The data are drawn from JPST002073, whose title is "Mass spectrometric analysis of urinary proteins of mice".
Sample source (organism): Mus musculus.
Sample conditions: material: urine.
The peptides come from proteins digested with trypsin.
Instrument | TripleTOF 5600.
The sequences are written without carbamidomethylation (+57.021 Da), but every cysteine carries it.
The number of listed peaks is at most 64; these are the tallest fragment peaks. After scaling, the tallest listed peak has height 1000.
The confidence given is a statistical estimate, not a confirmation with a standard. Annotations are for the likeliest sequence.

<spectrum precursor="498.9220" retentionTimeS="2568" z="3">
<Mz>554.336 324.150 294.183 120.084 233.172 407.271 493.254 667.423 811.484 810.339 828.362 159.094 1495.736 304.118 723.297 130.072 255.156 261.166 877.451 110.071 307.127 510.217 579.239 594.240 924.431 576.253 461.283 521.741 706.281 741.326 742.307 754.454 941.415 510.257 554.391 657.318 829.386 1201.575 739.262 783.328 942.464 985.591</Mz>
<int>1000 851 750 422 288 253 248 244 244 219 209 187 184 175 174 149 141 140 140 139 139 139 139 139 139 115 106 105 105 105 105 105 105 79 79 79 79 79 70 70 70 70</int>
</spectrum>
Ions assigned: 294.183 = y2 +FK | 407.271 = y3 +L | 554.336 = y4 +F | 667.423 = y5 +L | 754.454 = y6 +S | 811.484 = y7 +G | 324.150 = b2 +WH | 510.217 = b3 +W | 741.326 = b6 +SSG | 828.362 = b7 +S | 941.415 = b8 +L | 1201.575 = b10 +FL | 579.239 = b4-18 | 723.297 = b6-18 | 810.339 = b7-18 | 493.254 = parent-17^3 | 110.071 = immonium H | 120.084 = immonium F | 159.094 = immonium W
Proposed peptide: WHWSSGSLFLFK
Match probability: 0.99
Mods: none; Precursor mass error: -0.9 ppm; Share of listed intensity explained: 67%; Cleavages seen: 8 of 11; From protein: Lithostathine-2 (Reg2, Q08731); Location: 118-129; Organism: Mus musculus